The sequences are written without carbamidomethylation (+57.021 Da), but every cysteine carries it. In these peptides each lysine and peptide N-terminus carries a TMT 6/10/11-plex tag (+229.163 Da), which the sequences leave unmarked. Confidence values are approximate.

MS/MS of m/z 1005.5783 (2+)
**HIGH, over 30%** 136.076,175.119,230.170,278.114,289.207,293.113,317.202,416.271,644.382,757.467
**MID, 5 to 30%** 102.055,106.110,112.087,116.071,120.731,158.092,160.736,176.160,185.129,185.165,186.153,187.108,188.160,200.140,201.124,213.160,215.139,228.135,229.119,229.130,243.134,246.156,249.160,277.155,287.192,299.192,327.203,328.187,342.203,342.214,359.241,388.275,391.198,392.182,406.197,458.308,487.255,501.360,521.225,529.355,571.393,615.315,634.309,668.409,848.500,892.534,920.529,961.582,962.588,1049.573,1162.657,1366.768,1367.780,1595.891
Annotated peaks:
644.382	b4
230.170	whole tag
317.202	b1
136.076	imm(Y)
175.119	y1
757.467	b5
289.207	a1
416.271	b2
293.113	internal-YE
278.114	internal-YN
1049.573	b7
391.198	internal-LYN
388.275	a2
406.197	internal-LYE
249.160	internal-LY-CO
277.155	internal-LY
158.092	y1-NH3
213.160	internal-VL
185.165	internal-VL-CO
229.130	y2-NH3
529.355	b3
200.140	internal-NL-CO
328.187	internal-VLD
228.135	internal-NL
229.119	internal-LD
920.529	b6
327.203	internal-NLV
246.156	y2
1162.657	b8
215.139	internal-EL-CO
112.087	imm(R-NH3)
201.124	internal-LD-CO
392.182	internal-DLY
243.134	internal-EL
571.393	y5
102.055	imm(E)
668.409	y6-NH3
521.225	internal-DLYE
962.588	y8+i
342.214	y3-NH3
185.129	internal-IA
359.241	y3
342.203	internal-LDL
961.582	y8
1366.768	y11
458.308	y4
892.534	a6
848.500	y7
501.360	a3
ID: SVLDLYELYNLVIAR (99%)
Modified residues: only the fixed ones | Chemical formula: C91[13C]4H153N20[15N]O26 | Error: +1.0 ppm | Share of listed intensity explained: 89% | Bond coverage: 13 of 14 | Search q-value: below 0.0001 | Observed mass: 2009.142 Da | Residues the ladder does not order: Y9-N10

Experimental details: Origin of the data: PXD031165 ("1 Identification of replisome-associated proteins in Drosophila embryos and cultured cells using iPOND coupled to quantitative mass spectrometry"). Sample source (organism): Drosophila melanogaster. Recorded for this sample: material: whole embryos; time: 3-5 h after egg laying (post-MZT); extract: iPOND streptavidin pull-down of EdU-labelled nascent chromatin; multiplexed conditions: EdU pulse and thymidine chase replicates. The peptides result from digestion with trypsin. Fragment ions were generated by HCD.